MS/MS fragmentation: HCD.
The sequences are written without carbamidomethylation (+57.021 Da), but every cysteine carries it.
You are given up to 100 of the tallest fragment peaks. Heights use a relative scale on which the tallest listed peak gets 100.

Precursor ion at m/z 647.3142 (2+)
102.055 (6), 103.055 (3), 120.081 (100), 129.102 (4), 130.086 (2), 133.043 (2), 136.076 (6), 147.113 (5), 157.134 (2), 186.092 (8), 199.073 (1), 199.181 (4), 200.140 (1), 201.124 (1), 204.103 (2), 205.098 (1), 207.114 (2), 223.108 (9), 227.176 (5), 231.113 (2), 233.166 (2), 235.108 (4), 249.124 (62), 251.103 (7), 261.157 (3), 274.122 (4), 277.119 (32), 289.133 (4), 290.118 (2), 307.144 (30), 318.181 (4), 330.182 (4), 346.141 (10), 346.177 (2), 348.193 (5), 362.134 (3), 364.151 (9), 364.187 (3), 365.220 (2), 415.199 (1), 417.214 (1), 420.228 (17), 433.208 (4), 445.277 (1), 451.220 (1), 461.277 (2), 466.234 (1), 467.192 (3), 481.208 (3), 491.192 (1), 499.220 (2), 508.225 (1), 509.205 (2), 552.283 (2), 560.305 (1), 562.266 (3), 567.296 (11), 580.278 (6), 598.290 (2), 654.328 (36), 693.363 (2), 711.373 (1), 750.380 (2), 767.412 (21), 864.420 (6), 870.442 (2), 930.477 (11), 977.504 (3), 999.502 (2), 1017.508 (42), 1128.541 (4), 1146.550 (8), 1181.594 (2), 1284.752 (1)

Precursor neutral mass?
The m/z less the proton mass (1.00728), all multiplied by 2, is 1292.614 Da.

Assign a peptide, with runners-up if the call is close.
FESYISFLCK
Reliability: near certain

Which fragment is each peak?
147.113	y1
307.144	y2
420.228	y3
567.296	y4
654.328	y5
767.412	y6
930.477	y7
1017.508	y8
1146.550	y9
277.119	b2
364.151	b3
129.102	y1-H2O
130.086	y1-NH3
289.133	y2-H2O
290.118	y2-NH3
750.380	y6-NH3
999.502	y8-H2O
1128.541	y9-H2O
346.141	b3-H2O
509.205	b4-H2O
249.124	a2
201.124	internal IS
207.114	internal SF-CO
223.108	internal SY-CO
235.108	internal SF
251.103	internal SY
274.122	internal LC
330.182	internal ISF-H2O
346.177	internal SYI-H2O
348.193	internal ISF
364.187	internal SYI
451.220	internal SYIS
461.277	internal ISFL
508.225	internal SFLC
102.055	imm. E
120.081	imm. F
133.043	imm. C(cam)
136.076	imm. Y

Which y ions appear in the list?
y1, y2, y3, y4, y5, y6, y7, y8 and y9.

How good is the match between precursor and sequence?
The theoretical value, m/z 647.3128, yields a relative error of +2.1 ppm.

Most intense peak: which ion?
m/z 120.081: imm. F, the immonium ion of phenylalanine.

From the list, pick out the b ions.
b2 and b3.